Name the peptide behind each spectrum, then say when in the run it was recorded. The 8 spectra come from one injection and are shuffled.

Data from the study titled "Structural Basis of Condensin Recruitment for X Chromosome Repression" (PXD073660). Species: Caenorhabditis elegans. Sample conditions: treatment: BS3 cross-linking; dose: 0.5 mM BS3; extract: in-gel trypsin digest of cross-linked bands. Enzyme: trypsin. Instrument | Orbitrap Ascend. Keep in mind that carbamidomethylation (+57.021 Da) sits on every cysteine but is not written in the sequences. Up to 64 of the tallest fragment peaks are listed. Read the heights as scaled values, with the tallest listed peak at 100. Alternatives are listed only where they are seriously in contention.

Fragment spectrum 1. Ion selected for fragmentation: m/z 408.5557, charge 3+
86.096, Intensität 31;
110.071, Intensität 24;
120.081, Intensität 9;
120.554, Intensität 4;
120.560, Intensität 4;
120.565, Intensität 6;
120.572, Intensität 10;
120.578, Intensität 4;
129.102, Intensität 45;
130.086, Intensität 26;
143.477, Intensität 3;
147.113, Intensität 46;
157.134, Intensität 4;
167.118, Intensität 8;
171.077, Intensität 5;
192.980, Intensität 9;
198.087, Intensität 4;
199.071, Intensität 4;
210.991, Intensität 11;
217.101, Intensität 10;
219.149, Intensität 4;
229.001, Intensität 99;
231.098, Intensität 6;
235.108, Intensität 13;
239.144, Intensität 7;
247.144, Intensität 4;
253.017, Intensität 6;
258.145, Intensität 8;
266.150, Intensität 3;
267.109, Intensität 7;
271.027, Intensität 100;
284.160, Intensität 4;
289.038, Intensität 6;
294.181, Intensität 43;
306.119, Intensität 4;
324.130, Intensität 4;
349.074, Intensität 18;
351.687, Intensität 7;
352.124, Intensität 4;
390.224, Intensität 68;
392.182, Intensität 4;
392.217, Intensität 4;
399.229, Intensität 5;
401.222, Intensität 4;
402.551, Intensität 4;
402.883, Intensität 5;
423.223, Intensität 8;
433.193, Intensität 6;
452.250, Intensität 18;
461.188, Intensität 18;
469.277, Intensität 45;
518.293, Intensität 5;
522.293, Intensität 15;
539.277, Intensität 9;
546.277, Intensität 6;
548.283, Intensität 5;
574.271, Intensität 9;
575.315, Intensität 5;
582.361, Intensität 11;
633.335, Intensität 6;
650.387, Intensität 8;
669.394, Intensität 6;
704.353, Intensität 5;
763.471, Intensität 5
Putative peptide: HEGHLKVFEK
Conf.: 99%
Marked peaks: y1 at 147.113, y1-H2O at 129.102, Imm-L/I at 86.096, y1-NH3 at 130.086, Imm-H at 110.071, b4 at 461.188, y4 at 522.293, b5 at 574.271, b9++ at 539.277, Imm-F at 120.081, y2-H2O at 258.145, y3 at 423.223, y5 at 650.387, b6++ at 351.687, b2 at 267.109, a5 at 546.277, a4 at 433.193, b4++ at 231.098, precursor-NH3+++ at 402.883, y6 at 763.471, b3 at 324.130, precursor-H2O+++ at 402.551, b7-H2O++ at 392.217, b7++ at 401.222, b3-H2O at 306.119
Recorded at 17.6 min

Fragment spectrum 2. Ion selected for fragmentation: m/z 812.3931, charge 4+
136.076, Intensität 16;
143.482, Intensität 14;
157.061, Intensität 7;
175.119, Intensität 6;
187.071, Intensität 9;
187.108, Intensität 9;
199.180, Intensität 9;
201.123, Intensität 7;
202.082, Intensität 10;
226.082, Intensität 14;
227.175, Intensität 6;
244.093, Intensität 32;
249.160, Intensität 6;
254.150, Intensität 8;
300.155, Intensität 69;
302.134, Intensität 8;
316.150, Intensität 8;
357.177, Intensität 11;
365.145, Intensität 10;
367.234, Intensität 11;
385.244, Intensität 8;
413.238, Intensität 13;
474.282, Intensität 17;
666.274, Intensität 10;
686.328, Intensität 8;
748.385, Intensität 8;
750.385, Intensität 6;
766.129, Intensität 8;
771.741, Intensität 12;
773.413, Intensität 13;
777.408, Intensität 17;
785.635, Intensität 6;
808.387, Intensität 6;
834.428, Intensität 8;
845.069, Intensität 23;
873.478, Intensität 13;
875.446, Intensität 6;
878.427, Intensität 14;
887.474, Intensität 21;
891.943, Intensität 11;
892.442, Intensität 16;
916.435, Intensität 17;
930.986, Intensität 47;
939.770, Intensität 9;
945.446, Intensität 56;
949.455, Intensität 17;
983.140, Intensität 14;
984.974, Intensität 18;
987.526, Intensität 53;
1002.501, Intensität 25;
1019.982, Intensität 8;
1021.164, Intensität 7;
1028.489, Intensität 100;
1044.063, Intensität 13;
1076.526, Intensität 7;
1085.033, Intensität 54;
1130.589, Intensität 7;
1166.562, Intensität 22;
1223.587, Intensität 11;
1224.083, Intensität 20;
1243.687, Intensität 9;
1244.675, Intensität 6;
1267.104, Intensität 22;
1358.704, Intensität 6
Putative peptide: ADLLSDVSNYISADDTAHDLKDANIDWLR
Conf.: 99%
Marked peaks: y18++ at 1028.489, b3 at 300.155, y25+++ at 945.446, y19++ at 1085.033, y8 at 1002.501, y22+++ at 845.069, y22++ at 1267.104, y20++ at 1166.562, y7 at 887.474, y21++ isotope at 1224.083, y17++ at 984.974, y24+++ at 916.435, y16++ at 949.455, y3 at 474.282, y15++ isotope at 892.442, Imm-Y at 136.076, y26+++ at 983.140, b4 at 413.238, y21++ at 1223.587, y15++ at 891.943, internal SN at 202.082, internal SNY at 365.145, internal VS at 187.108, y10 at 1243.687, internal LL-CO at 199.180, b2 at 187.071, y18-NH3++ at 1019.982, a4 at 385.244, internal SDV at 302.134, y14++ at 834.428, y12++ at 748.385, internal LSD at 316.150, internal LS at 201.123, y19-NH3++ at 1076.526, y9 at 1130.589, y1 at 175.119, y11 at 1358.704, internal LL at 227.175
Recorded at 63.4 min

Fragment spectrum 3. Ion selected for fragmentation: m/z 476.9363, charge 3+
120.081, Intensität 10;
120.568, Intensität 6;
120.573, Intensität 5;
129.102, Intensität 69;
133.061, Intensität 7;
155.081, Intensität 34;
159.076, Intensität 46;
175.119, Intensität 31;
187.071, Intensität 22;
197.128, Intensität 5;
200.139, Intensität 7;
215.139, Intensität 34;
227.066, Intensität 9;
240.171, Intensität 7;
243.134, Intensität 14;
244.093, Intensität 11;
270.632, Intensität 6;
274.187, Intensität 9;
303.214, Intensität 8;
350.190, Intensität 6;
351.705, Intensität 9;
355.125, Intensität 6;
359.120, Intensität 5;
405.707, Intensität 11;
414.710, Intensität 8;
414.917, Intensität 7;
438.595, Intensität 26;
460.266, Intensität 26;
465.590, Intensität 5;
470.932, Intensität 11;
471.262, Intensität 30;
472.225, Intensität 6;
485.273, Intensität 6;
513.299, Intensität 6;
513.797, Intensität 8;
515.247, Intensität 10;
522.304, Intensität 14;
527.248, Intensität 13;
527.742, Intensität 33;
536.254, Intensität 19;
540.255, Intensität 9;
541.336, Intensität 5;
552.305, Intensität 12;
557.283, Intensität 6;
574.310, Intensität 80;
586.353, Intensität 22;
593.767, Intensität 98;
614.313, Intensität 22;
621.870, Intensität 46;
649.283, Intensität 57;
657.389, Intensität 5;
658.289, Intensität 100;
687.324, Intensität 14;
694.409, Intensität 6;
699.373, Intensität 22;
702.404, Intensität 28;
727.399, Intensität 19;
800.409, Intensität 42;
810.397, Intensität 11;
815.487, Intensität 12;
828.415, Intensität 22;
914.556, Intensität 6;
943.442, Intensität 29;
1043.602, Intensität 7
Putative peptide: DAAKEVLKNWVR
Conf.: 99%
Marked peaks: y4 at 574.310, y10++ at 621.870, a2 at 159.076, y1 at 175.119, precursor-NH3+++ at 471.262, y5 at 702.404, y3 at 460.266, y11+++ at 438.595, b6 at 614.313, y9++ at 586.353, b2 at 187.071, b7 at 727.399, y8++ at 522.304, y6 at 815.487, precursor-H2O+++ at 470.932, b5 at 515.247, y5++ at 351.705, y2 at 274.187, y8 at 1043.602, y10+++ at 414.917, y7 at 914.556, y8-H2O++ at 513.299, y4-NH3 at 557.283, b9++ at 485.273, y11++ at 657.389
Recorded at 43.5 min

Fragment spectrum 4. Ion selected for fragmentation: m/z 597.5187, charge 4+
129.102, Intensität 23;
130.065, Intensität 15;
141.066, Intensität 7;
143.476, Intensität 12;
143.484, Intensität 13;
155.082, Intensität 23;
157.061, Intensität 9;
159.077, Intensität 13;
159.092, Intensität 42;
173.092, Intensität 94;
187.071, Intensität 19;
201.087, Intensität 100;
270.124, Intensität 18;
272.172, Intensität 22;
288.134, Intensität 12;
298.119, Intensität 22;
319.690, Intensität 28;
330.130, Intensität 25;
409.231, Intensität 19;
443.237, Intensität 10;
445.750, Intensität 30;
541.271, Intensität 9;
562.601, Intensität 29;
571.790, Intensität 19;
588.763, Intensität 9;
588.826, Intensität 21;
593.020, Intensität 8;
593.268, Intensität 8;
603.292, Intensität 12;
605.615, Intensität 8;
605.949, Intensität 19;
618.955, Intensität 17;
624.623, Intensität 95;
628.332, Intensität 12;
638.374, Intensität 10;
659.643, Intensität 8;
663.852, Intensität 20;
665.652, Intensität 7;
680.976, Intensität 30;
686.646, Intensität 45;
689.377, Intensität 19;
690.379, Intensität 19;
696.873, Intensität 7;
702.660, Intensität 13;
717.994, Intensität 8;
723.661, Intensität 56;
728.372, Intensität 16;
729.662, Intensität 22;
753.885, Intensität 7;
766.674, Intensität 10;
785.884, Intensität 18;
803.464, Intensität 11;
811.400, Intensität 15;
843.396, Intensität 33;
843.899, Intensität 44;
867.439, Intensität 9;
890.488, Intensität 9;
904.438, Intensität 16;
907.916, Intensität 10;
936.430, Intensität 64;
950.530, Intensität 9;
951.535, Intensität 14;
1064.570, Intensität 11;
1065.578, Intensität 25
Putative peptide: AEEWGEDDEAIM[+15.9949]KNDTKHPR
Conf.: 99%
Marked peaks: b2 at 201.087, y16+++ at 624.623, a2 at 173.092, y16++ at 936.430, y17+++ at 686.646, y14++ isotope at 843.899, Imm-W at 159.092, y14++ at 843.396, y14+++ at 562.601, y5++ at 319.690, b3 at 330.130, y18+++ at 729.662, y2 at 272.172, y11++ at 663.852, y9++ at 571.790, internal GE at 187.071, y3 at 409.231, y13++ at 785.884, y12++ at 728.372, y14-CH4SO++ at 811.400, internal GE-CO at 159.077, y10++ at 628.332, y5 at 638.374, y15++ at 907.916, y7 at 867.439, precursor-NH3++++ at 593.268, precursor-H2O++++ at 593.020, y15+++ at 605.615, y13-CH4SO++ at 753.885
Recorded at 26.7 min

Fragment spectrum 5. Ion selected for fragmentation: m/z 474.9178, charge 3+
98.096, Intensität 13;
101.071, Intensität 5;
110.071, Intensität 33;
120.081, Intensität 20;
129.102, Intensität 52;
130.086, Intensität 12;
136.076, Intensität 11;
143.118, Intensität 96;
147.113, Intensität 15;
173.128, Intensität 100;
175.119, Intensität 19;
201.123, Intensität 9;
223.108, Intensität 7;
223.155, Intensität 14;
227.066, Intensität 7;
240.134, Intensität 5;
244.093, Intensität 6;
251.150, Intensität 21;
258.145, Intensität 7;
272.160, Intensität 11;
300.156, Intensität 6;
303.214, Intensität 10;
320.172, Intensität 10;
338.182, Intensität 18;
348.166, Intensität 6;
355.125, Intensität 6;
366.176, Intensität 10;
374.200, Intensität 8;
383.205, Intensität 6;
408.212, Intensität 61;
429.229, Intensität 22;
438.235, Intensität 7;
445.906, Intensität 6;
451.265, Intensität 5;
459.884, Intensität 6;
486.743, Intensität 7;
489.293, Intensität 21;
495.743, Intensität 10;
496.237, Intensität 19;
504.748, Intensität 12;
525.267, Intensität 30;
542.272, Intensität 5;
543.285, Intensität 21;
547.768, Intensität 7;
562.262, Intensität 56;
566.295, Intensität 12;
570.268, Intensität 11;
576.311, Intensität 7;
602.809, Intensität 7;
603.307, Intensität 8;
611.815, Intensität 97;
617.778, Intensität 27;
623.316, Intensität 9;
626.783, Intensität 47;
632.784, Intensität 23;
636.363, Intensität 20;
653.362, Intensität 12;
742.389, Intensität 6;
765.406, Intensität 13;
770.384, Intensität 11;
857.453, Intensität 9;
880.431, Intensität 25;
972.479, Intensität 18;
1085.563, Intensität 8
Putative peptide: SIHLDGFKSYQK
Conf.: 99%
Marked peaks: a2 at 173.128, y10++ at 611.815, y10+++ at 408.212, y1-H2O at 129.102, Imm-H at 110.071, y4 at 525.267, y7++ at 429.229, y9++ at 543.285, internal IH at 251.150, Imm-F at 120.081, b3 at 338.182, y8 at 972.479, y1 at 147.113, internal IH-CO at 223.155, b5 at 566.295, y1-NH3 at 130.086, y5 at 653.362, b7 at 770.384, Imm-Y at 136.076, b3-H2O at 320.172, internal HLD at 366.176, b2 at 201.123, b6 at 623.316, y7 at 857.453, y9 at 1085.563, y10-NH3++ at 603.307, y10-H2O++ at 602.809, y2-NH3 at 258.145, y3 at 438.235, y8++ at 486.743, a7 at 742.389, y11+++ at 445.906, Imm-Q at 101.071, b4 at 451.265
Recorded at 35.2 min

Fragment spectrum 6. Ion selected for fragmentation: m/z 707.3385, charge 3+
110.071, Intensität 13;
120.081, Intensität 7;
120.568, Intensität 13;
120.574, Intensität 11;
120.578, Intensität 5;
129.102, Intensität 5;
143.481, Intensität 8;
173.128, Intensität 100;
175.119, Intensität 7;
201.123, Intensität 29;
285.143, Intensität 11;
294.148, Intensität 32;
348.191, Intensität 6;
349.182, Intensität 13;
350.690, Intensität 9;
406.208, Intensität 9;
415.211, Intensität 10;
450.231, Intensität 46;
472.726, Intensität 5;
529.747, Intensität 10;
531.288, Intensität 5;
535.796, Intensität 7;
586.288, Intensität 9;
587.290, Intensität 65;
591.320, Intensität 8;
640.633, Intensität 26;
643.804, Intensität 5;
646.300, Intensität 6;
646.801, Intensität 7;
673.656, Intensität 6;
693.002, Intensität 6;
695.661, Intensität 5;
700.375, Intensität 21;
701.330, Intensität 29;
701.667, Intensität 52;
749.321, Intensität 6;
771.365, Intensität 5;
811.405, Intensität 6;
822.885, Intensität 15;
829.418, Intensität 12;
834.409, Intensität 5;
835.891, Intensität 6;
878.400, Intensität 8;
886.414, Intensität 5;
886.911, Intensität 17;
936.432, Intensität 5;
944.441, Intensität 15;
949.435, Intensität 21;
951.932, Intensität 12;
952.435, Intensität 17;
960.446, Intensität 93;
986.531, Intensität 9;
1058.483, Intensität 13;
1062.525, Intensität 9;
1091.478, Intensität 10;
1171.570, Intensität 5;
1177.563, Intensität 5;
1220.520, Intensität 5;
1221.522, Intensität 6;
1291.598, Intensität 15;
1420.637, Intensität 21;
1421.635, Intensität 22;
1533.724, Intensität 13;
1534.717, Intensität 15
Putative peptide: TVFQSRDDINDEIHTSSR
Conf.: 99%
Marked peaks: a2 at 173.128, y16++ at 960.446, y5 at 587.290, precursor-NH3+++ at 701.667, y4 at 450.231, y5++ at 294.148, b2 at 201.123, y16+++ at 640.633, b12 isotope at 1421.635, y6 at 700.375, b12 at 1420.637, b8 at 949.435, y16-NH3++ isotope at 952.435, y15++ at 886.911, y8 at 944.441, b11 at 1291.598, b13 isotope at 1534.717, y14++ at 822.885, b13 at 1533.724, y3 at 349.182, y9 at 1058.483, Imm-H at 110.071, y7 at 829.418, y16-NH3++ at 951.932, y5-H2O++ at 285.143, y9++ at 529.747, y7++ at 415.211, y6++ at 350.690, y7-H2O++ at 406.208, b9 at 1062.525, y10++ at 586.288, y15-NH3++ at 878.400, b11++ isotope at 646.801, Imm-F at 120.081, y1 at 175.119, b14++ at 835.891, b11++ at 646.300, y7-H2O at 811.405, b3 at 348.191, y17+++ at 673.656, b7 at 834.409, y10 at 1171.570, b15++ at 886.414, y11++ at 643.804, y8++ at 472.726
Recorded at 35.4 min

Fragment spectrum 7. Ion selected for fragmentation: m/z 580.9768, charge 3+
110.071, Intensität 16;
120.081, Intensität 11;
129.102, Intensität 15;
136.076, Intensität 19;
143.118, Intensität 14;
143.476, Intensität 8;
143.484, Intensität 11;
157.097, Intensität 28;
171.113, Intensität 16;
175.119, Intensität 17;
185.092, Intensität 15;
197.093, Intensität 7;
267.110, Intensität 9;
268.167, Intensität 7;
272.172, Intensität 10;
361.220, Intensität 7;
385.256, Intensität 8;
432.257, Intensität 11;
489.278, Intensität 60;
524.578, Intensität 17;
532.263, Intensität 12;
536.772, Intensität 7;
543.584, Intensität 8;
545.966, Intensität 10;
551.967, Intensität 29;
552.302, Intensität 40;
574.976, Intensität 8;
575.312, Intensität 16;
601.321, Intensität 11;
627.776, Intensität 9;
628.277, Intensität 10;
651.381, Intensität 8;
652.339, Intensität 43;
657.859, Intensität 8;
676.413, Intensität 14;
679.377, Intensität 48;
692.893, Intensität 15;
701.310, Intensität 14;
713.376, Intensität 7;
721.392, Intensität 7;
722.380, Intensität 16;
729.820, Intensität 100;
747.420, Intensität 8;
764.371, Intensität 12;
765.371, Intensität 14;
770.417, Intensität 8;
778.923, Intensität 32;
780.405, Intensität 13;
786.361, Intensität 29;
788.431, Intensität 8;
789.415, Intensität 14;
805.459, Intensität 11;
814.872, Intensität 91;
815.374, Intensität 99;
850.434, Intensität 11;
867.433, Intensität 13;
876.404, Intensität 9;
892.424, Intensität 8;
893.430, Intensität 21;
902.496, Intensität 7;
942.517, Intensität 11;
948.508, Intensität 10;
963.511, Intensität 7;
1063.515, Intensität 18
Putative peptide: SPLEIHTIEDM[+15.9949]IKAK
Conf.: 99%
Marked peaks: y14+++ isotope at 552.302, y13++ at 778.923, y14+++ at 551.967, a2 at 157.097, Imm-H at 110.071, y12++ at 722.380, precursor-H2O+++ isotope at 575.312, y1-H2O at 129.102, b2 at 185.092, y10++ at 601.321, y7 at 850.434, precursor-H2O+++ at 574.976, y11++ at 657.859, y12-H2O++ at 713.376, y8 at 963.511, y6 at 721.392
Recorded at 47.1 min

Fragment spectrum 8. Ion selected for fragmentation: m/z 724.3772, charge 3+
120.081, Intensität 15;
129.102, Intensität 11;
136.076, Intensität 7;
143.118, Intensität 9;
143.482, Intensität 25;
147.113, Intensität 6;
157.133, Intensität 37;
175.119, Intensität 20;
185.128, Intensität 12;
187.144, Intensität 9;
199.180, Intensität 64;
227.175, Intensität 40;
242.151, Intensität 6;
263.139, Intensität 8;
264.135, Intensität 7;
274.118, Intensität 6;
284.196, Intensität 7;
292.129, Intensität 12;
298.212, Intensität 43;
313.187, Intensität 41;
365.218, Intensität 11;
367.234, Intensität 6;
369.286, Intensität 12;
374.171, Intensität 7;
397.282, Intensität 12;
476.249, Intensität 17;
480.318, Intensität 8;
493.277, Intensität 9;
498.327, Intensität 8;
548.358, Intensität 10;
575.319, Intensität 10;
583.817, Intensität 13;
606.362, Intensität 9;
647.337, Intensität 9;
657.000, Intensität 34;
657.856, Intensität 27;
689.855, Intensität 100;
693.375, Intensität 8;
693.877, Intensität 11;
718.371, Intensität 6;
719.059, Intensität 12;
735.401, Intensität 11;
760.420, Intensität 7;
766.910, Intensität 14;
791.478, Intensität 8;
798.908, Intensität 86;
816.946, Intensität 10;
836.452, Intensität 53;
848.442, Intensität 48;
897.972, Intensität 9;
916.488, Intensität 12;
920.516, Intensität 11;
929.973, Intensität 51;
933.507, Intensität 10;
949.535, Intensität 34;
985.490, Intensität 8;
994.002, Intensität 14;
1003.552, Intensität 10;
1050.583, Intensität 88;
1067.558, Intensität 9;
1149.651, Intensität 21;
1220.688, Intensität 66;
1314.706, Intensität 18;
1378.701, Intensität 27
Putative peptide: AIQYVFAPDVM[+15.9949]EKDFLLR
Conf.: 99%
Marked peaks: y11++ at 689.855, y13++ at 798.908, internal LL-CO at 199.180, y15++ at 929.973, y14++ at 848.442, b3 at 313.187, internal LL at 227.175, a2 at 157.133, y11-CH4SO++ at 657.856, y11 at 1378.701, y1 at 175.119, y11-CH4SO at 1314.706, b4 at 476.249, Imm-F at 120.081, y16++ at 994.002, y13-CH4SO++ at 766.910, y9++ at 583.817, internal QY at 292.129, b2 at 185.128, y7 at 920.516, y4 at 548.358, b5 at 575.319, y8-CH4SO at 1003.552, y8 at 1067.558, y15-CH4SO++ at 897.972, y16-NH3++ at 985.490, y6 at 791.478, internal YV at 263.139, Imm-Y at 136.076, internal QY-CO at 264.135, precursor-H2O+++ at 718.371, internal IQ at 242.151
Recorded at 61.4 min